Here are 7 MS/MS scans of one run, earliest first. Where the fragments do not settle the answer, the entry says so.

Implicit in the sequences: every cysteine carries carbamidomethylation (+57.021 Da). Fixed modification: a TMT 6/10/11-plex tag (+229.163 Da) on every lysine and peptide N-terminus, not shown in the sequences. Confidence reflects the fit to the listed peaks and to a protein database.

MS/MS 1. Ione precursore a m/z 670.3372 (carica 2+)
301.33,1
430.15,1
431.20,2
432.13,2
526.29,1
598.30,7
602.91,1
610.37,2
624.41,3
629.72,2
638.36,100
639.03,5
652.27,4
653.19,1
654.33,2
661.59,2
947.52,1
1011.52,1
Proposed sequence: VM(ox)NNVTCTR
Chance of being right: 60%
Assigned peaks: [(661.59, "precursor-H2O++")]

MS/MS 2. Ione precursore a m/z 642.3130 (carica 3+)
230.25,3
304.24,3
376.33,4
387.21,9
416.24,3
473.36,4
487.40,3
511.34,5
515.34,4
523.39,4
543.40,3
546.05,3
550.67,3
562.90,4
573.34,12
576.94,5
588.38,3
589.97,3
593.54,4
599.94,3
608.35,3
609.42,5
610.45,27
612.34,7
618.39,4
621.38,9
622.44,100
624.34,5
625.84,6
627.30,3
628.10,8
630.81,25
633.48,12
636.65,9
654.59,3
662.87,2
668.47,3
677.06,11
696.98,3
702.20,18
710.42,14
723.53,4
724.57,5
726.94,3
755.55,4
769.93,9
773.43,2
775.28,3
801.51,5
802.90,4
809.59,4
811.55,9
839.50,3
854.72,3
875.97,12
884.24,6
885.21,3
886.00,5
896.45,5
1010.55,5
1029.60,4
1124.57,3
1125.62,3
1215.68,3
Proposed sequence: ADATNVNNWHWT(-h2o)ER
Chance of being right: 85%
Competing matches: ADATNVNNWHWTE(-h2o)R, probability 5%
Assigned peaks under the best match: [(304.24, "y2"), (387.21, "y3"), (416.24, "b2"), (487.40, "b3"), (515.34, "b8++"), (562.90, "y8++"), (573.34, "y4"), (588.38, "b4"), (608.35, "b9++"), (612.34, "y9++"), (636.65, "precursor-H2O+++"), (677.06, "b10++"), (710.42, "y5"), (755.55, "y12++"), (769.93, "b11++"), (801.51, "b6"), (811.55, "b12++"), (875.97, "b13++"), (896.45, "y6"), (1010.55, "y7"), (1029.60, "b8"), (1124.57, "y8"), (1215.68, "b9")]

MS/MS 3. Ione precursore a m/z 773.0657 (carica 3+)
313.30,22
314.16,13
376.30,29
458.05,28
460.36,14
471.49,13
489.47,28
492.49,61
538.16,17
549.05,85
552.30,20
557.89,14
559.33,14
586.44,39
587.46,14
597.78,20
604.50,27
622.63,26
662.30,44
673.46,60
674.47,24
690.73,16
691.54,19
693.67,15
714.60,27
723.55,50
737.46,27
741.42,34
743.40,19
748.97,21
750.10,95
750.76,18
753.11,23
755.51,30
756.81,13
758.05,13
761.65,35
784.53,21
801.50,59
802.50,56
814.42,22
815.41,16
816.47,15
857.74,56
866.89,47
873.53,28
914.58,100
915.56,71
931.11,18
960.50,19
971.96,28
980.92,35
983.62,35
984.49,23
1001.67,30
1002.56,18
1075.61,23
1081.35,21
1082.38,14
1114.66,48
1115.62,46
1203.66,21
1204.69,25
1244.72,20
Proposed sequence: no confident match

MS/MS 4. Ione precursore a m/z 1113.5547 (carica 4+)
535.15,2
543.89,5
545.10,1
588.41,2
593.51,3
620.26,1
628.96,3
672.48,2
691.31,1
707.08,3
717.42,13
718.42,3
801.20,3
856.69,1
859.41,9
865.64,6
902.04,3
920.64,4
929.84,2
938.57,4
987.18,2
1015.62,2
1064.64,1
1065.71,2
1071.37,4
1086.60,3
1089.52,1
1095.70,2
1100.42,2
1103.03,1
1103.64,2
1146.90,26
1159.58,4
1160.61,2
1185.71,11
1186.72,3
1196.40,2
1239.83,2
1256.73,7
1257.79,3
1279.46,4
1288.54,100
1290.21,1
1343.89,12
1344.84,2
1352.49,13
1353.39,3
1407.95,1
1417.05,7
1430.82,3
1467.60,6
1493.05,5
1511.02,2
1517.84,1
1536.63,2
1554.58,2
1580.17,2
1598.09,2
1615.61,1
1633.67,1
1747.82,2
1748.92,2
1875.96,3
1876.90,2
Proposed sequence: SSPSEPSNAVASSSTEQPSVSPSSSVFSQHAIGSSTEVQK at M+1
Chance of being right: 80%
Competing matches: SSPSEPSNAVASSSTEQPSVSPSSSVFSQ(deam)HAIGSSTEVQK, probability 10%
Assigned peaks under the best match: [(543.89, "b9++"), (588.41, "b4"), (628.96, "b11++"), (672.48, "b12++"), (717.42, "b5"), (718.42, "b5 isotope"), (801.20, "y13++"), (859.41, "y23+++"), (920.64, "y6"), (1015.62, "b8"), (1086.60, "b9"), (1146.90, "y20++"), (1185.71, "b10"), (1186.72, "b10 isotope"), (1256.73, "b11"), (1257.79, "b11 isotope"), (1288.54, "y23++ or y36+++"), (1352.49, "y24++ or b26++"), (1430.82, "b13"), (1467.60, "y26++"), (1511.02, "y27++"), (1517.84, "b14"), (1875.96, "b17"), (1876.90, "b17 isotope")]

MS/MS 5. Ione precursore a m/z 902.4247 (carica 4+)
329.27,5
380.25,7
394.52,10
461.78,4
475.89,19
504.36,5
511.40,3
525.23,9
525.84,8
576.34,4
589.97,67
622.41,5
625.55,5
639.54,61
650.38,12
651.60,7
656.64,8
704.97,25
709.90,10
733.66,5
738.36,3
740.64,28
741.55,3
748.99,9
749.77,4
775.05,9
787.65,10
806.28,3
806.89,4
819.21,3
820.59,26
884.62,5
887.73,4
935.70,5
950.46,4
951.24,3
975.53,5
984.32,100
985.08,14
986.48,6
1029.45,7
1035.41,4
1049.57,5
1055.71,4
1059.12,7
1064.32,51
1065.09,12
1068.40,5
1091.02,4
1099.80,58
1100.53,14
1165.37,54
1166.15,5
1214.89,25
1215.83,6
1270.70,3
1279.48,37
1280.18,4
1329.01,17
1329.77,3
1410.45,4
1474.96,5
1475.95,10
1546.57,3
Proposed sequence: CPYHYVEVMACPSGCLNGGGQLQAPDRPSR at M+1
Chance of being right: 70%
Competing matches: CPYHYVEVMACPSGCLN(deam)GGGQLQAPDRPSR, probability 15%
Assigned peaks under the best match: [(394.52, "b4++"), (475.89, "b5++"), (525.23, "b6++"), (589.97, "b7++"), (622.41, "a3"), (639.54, "b8++"), (650.38, "b3"), (656.64, "y19+++"), (704.97, "b9++"), (709.90, "y20+++"), (740.64, "b10++"), (820.59, "b11++"), (935.70, "y18++"), (950.46, "b5"), (984.32, "y19++"), (1049.57, "b6"), (1064.32, "y20++"), (1099.80, "y21++"), (1165.37, "y22++"), (1214.89, "y23++"), (1279.48, "y24++"), (1329.01, "y25++"), (1410.45, "y26++")]

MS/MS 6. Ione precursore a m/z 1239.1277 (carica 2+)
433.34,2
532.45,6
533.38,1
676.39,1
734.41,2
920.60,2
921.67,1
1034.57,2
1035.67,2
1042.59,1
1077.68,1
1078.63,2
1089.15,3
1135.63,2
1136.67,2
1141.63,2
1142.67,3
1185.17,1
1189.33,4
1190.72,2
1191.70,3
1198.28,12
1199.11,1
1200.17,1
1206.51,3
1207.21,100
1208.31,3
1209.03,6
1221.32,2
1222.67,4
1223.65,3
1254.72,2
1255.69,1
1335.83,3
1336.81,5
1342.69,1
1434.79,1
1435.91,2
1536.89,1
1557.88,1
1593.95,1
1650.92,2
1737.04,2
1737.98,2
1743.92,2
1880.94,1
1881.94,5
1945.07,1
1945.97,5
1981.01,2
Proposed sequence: SFM(ox)ESGGTVLSTN(deam)WSDVGK
Chance of being right: 65%
Competing matches: SFM(ox)ESGGTVLSTNWSDVGK at M+1, probability 25%
Assigned peaks under the best match: [(433.34, "y2"), (532.45, "y3"), (533.38, "y3 isotope"), (734.41, "y5"), (920.60, "y6"), (921.67, "y6 isotope"), (1042.59, "b8"), (1141.63, "b9"), (1254.72, "b10"), (1255.69, "b10 isotope"), (1336.81, "y10"), (1650.92, "y14"), (1737.98, "y15"), (1743.92, "b14"), (1945.97, "b16")]

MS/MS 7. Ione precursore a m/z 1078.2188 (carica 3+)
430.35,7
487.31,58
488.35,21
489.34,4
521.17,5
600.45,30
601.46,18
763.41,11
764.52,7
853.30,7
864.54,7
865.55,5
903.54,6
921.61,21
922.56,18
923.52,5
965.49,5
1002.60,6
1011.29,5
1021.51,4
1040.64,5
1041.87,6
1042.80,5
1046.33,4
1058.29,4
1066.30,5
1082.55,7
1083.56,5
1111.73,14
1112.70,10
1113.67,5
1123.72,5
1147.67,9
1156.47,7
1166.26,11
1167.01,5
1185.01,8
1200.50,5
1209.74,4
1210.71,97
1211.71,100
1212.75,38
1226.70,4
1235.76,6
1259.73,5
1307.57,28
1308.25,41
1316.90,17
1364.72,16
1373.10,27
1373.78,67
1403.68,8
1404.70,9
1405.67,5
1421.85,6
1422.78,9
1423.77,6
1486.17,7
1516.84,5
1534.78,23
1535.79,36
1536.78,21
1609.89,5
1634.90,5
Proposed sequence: SIPEQANAAVPDSVALESDSVGTYLPGASR at M+2
Chance of being right: 60%
Competing matches: SIPEQAN(deam)AAVPDSVALESDSVGTYLPGASR at M+1, probability 20%; SIPEQ(deam)ANAAVPDSVALESDSVGTYLPGASR at M+1, probability 5%
Assigned peaks under the best match: [(430.35, "b2"), (487.31, "y5"), (488.35, "y5 isotope"), (600.45, "y6"), (763.41, "y7"), (864.54, "y8"), (865.55, "y8 isotope"), (903.54, "y9-H2O"), (921.61, "y9"), (1011.29, "y20++"), (1040.64, "b8"), (1111.73, "b9"), (1112.70, "b9 isotope"), (1210.71, "b10"), (1373.10, "b25++"), (1404.70, "b12-H2O"), (1422.78, "b12"), (1423.77, "b12 isotope"), (1534.78, "y15-NH3")]

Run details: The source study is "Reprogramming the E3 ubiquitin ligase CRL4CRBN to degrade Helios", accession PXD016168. The sample was obtained from Homo sapiens. Sample details: run type: fraction series; strain: Jurkat; material: cells; health: T-cell acute lymphoblastic leukemia cell line; time: 4 hours; tmt channels: vehicle (DMSO) x3, ALV1 1 µM, ALV2 1 µM; fraction: 21. The sample was digested using trypsin. Instrument: Orbitrap Fusion Lumos; fragmentation: CID. Fragment tolerance: 0.5 m/z.